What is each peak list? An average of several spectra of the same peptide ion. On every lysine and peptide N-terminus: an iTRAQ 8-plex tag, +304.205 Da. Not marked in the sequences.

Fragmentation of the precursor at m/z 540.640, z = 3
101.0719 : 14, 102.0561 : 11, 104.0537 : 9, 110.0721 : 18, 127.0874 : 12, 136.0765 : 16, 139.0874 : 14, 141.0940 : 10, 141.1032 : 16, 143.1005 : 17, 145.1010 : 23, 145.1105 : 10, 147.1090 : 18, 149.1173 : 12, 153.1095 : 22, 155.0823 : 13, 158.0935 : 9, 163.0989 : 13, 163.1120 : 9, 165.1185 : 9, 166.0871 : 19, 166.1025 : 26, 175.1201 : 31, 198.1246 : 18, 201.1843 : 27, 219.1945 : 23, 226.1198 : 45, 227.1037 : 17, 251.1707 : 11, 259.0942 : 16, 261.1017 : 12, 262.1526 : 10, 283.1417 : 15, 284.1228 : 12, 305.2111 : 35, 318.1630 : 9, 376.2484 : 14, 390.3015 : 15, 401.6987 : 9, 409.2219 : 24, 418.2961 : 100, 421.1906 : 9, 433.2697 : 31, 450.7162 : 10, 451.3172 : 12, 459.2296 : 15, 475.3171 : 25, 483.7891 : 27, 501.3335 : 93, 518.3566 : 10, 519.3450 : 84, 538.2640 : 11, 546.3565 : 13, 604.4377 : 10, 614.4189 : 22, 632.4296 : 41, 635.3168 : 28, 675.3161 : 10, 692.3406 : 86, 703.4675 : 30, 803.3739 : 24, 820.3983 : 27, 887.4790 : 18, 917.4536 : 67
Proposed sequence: ITIAPQGPEFSR
Posterior probability: 99%
Runners-up: none found
Molecular formula: C66[13C]7H118N19[15N]O21
Bonds covered: 11 of 11
Ions assigned: 101.0719 -> Q immonium, 102.0561 -> E immonium, 127.0874 -> GP-CO internal, 155.0823 -> GP internal, 158.0935 -> y_1-NH3+, 175.1201 -> y_1+, 198.1246 -> PQ-CO internal, 226.1198 -> PQ internal, 227.1037 -> PE internal, 262.1526 -> y_2+, 283.1417 -> PQG internal, 284.1228 -> GPE internal, 305.2111 -> whole tag, 318.1630 -> y_5++, 390.3015 -> a_1+, 401.6987 -> y_7-H2O++, 409.2219 -> y_3+, 418.2961 -> b_1+, 450.7162 -> y_8-NH3++, 459.2296 -> y_8++, 501.3335 -> b_2-H2O+, 519.3450 -> b_2+, 538.2640 -> y_4+, 604.4377 -> a_3+, 614.4189 -> b_3-H2O+, 632.4296 -> b_3+, 635.3168 -> y_5+, 675.3161 -> y_6-NH3+, 692.3406 -> y_6+, 703.4675 -> b_4+, 803.3739 -> y_7-NH3+, 820.3983 -> y_7+, 917.4536 -> y_8+

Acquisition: The sample under study is from Escherichia coli. For these spectra the fragmentation method was HCD.